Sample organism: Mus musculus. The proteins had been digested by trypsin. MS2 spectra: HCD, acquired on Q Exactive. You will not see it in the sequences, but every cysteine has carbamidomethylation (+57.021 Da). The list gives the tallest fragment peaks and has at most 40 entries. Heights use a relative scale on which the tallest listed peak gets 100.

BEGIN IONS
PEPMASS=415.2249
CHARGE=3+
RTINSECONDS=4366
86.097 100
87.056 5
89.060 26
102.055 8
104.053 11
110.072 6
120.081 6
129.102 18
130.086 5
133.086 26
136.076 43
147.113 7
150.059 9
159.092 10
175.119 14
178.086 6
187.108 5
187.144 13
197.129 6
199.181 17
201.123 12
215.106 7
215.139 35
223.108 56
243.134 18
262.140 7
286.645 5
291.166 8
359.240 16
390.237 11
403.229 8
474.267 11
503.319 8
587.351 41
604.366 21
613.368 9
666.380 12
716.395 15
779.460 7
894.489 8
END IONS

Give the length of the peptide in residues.
Residues: 10.

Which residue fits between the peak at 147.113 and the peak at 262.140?
The gap comes to 115.027. The residue that fits is aspartate (D), residue mass 115.027.

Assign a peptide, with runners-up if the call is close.
SYVDLYLKDK (confidence 99%)

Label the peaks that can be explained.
[(147.113, "y1"), (262.140, "y2"), (390.237, "y3"), (503.319, "y4"), (666.380, "y5"), (779.460, "y6"), (894.489, "y7"), (129.102, "y1-H2O"), (130.086, "y1-NH3"), (187.108, "y3-NH3^2"), (223.108, "a2"), (86.097, "immonium L/I"), (136.076, "immonium Y")]